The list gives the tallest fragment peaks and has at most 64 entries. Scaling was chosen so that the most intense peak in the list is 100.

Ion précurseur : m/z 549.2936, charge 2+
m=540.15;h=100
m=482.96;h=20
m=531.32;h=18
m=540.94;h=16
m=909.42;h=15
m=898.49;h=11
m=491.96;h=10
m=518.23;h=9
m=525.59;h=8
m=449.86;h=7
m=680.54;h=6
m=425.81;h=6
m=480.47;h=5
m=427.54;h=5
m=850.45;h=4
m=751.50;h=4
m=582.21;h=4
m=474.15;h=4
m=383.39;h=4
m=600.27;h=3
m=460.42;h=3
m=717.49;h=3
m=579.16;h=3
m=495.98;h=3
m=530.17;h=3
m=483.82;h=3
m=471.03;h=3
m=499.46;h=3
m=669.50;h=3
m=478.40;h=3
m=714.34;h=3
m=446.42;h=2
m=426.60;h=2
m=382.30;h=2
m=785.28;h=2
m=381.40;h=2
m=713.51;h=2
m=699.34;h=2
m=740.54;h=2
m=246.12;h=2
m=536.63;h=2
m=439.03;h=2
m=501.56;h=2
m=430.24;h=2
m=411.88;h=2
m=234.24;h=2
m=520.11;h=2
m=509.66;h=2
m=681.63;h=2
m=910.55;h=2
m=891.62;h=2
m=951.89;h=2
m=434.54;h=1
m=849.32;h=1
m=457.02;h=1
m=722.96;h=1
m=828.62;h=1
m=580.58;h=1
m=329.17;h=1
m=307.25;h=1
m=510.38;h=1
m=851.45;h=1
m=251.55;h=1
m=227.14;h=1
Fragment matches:
y3 +FSK	381.40
y4 +V	480.47
y6 +TV	680.54
y7 +A	751.50
y9 +GT	909.42
b8	717.49
b7-H2O	600.27
b8-H2O	699.34
p-H2O++	540.15
y6 13C	681.63
y9 13C	910.55
Possible sequences:
1) STGTATVVFSK (almost certain, 99%)
Mods: none
Elemental formula: C48H80N12O17
Error: -3.5 ppm
Matched intensity: 42%
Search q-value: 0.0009
Taxon: Serendipita vermifera
Precursor neutral mass: 1096.573 Da
Order not fixed by the main ion series: S1-T2, G3-T4, T6-V7, F9-K11

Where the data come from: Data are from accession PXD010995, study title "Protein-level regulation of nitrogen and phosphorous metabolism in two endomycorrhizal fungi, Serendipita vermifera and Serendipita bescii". This sample is of Serendipita vermifera MAFF 305830 origin. Conditions of this sample: method: 2D LC-MS/MS, LTQ Orbitrap. Peptides were generated by digestion with trypsin. Expect fragment mass errors of up to 0.5 m/z.